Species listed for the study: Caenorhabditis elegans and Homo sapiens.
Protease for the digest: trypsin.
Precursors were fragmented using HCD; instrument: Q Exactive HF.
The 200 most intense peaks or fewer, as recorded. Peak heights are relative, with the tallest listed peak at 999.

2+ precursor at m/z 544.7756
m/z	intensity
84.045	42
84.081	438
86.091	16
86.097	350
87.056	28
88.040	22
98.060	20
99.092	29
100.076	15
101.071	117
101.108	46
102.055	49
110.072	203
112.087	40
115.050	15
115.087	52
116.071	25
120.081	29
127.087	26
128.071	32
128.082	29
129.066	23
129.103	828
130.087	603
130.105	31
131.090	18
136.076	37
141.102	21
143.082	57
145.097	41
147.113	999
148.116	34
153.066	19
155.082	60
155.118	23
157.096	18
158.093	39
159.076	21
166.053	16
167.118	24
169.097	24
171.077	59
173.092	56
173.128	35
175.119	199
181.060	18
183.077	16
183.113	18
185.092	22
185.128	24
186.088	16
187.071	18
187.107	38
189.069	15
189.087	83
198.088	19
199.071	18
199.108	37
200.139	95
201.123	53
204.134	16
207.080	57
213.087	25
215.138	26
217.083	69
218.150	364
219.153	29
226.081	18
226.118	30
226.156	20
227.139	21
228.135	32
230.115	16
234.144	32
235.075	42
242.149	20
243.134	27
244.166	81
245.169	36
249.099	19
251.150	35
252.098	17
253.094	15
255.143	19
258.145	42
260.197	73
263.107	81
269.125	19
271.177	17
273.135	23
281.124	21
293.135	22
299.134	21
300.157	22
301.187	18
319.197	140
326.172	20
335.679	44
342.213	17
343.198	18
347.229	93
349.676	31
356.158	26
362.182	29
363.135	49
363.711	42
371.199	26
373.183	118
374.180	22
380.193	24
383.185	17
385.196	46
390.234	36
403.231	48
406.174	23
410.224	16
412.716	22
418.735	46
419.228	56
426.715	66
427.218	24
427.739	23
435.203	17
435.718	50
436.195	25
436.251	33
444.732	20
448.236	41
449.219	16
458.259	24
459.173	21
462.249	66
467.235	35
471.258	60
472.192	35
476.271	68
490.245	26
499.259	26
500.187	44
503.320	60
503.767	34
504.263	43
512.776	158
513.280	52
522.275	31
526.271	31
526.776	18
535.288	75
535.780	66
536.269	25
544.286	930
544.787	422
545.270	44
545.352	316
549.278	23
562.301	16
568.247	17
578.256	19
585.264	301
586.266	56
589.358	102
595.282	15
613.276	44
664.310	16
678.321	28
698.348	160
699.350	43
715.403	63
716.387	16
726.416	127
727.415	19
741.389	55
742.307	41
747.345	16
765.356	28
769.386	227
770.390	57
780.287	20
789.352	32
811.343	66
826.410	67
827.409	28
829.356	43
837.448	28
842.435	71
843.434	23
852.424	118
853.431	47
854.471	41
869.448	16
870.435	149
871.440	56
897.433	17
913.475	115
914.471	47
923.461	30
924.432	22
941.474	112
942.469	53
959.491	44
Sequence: M(ox)SQHLESLK
Reliability: 99%
Could also be: none close
Modified residues: oxidation on M1
Elemental formula: C45H77N13O16S
Calculated monoisotopic mass: 1087.5332 Da
Precursor error: +3.2 ppm
Matched intensity: 40%
Backbone bonds with an ion: 8 of 8
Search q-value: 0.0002
Neutral mass: 1087.537 Da
Stretches of unproven order: none
Ion assignments:
84.045,Imm-E-H2O
84.081,Imm-K-NH3
86.097,Imm-L/I
101.071,Imm-Q
101.108,Imm-K
102.055,Imm-E
110.072,Imm-H
129.103,y(1)-H2O
130.087,y(1)-NH3
130.105,y(1)-H2O isotope
131.090,y(1)-NH3 isotope
147.113,y(1)
148.116,y(1) isotope
171.077,b(2)-CH4SO
207.080,a(2)
235.075,b(2)
260.197,y(2)
299.134,b(3)-CH4SO
347.229,y(3)
362.182,internal-HLE-H2O
363.135,b(3)
363.711,y(6)²⁺
380.193,internal-HLE
406.174,b(7)-H2O²⁺
418.735,y(7)-H2O²⁺
419.228,y(7)-NH3²⁺
427.739,y(7)²⁺
436.195,b(4)-CH4SO
458.259,y(4)-H2O
462.249,y(8)-H2O²⁺
471.258,y(8)²⁺
476.271,y(4)
500.187,b(4)
512.776,precursor-CH4SO²⁺
513.280,precursor-CH4SO²⁺ isotope
536.269,precursor-NH3²⁺
549.278,b(5)-CH4SO
589.358,y(5)
613.276,b(5)
678.321,b(6)-CH4SO
726.416,y(6)
727.415,y(6) isotope
765.356,b(7)-CH4SO
811.343,b(7)-H2O
829.356,b(7)
837.448,y(7)-NH3
854.471,y(7)
924.432,b(8)-H2O
Further peaks fit a co-eluting peptide: SERPDLATAK (2+), giving b(2) 217.083, y(2) 218.150, y(3) 319.197, b(3) 373.183, y(4) 390.234, y(5) 503.320, b(5) 585.264, b(6) 698.348, y(7) 715.403, b(7) 769.386, b(8) 870.435, b(9) 941.474